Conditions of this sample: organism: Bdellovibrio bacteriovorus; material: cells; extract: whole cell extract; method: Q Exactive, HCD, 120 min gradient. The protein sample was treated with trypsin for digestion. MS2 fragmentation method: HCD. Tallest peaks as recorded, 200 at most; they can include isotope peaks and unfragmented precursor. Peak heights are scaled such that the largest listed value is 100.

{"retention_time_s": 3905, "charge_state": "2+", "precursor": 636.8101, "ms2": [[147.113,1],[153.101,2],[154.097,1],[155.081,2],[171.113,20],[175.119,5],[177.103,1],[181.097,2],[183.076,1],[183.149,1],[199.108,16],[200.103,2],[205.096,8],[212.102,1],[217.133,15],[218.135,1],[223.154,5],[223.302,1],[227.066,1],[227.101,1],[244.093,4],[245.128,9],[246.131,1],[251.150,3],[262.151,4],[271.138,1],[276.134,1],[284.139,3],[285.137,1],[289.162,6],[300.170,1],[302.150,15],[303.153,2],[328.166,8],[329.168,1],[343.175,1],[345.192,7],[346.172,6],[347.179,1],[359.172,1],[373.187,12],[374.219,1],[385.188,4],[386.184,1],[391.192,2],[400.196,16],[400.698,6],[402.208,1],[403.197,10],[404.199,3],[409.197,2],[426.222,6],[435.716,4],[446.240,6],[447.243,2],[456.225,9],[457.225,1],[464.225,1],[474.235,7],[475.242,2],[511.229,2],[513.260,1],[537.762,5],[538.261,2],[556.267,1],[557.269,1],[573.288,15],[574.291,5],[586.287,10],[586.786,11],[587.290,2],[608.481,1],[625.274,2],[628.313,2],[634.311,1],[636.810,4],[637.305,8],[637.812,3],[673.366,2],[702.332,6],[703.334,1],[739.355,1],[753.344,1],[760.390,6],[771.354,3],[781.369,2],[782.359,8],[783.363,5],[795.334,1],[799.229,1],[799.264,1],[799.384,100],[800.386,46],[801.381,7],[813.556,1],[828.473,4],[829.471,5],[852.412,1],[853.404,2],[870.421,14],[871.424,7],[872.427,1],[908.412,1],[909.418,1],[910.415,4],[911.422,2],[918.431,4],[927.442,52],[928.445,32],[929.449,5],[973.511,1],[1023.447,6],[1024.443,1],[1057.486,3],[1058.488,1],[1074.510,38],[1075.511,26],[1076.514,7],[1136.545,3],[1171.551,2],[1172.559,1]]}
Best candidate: TPFGAPEFHNR, almost certain
Modifications: none
Chemical formula: C58H81N17O16
Precursor mass error: +0.7 ppm
Matched intensity: 84%
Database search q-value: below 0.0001
Protein: Iron-containing redox enzyme family protein (B9G79_06940, A0A1Z3N7A0)
Protein positions: 58-68
Protein's organism: Bdellovibrio bacteriovorus
Stretches of unproven order: none
Fragment annotation: y1 +R (175.119), y2 +N (289.162), y3 +H (426.222), y4 +F (573.288), y5 +E (702.332), y6 +P (799.384), y6^2 (400.196), y7 +A (870.421), y7^2 (435.716), y8 +G (927.442), y8^2 (464.225), y9 +F (1074.510), y9^2 (537.762), y10^2 +P (586.287), b2 +TP (199.108), b3 +F (346.172), b4 +G (403.197), b5 +A (474.235), y3-NH3 (409.197), y4-NH3 (556.267), y6-H2O (781.369), y6-NH3 (782.359), y6-H2O^2 (391.192), y7-H2O (852.412), y8-NH3 (910.415), y9-NH3 (1057.486), b2-H2O (181.097), b3-H2O (328.166), b4-H2O (385.188), b5-H2O (456.225), a2 (171.113), a5 (446.240), precursor^2 (636.810), internal FG-CO (177.103), internal FG (205.096), internal PF-CO (217.133), internal PE (227.101), internal PF (245.128), internal FGA (276.134), internal FH (285.137), internal PFG (302.150), internal PFGA (373.187), internal PEFH (511.229), internal PEFHN (625.274), internal PF-CO iso1 (218.135), internal PF iso1 (246.131), internal PFG iso1 (303.153), b3-H2O iso1 (329.168), y6^2 iso1 (400.698), b4 iso1 (404.199), a5 iso1 (447.243), b5-H2O iso1 (457.225), b5 iso1 (475.242), y9^2 iso1 (538.261), y4 iso1 (574.291), y10^2 iso1 (586.786), y10^2 iso2 (587.290), y5 iso1 (703.334), y6-NH3 iso1 (783.363), y6 iso1 (800.386), y7 iso1 (871.424), y7 iso2 (872.427), y8-NH3 iso1 (911.422), y8 iso1 (928.445), y8 iso2 (929.449), y9-NH3 iso1 (1058.488), y9 iso1 (1075.511), y9 iso2 (1076.514)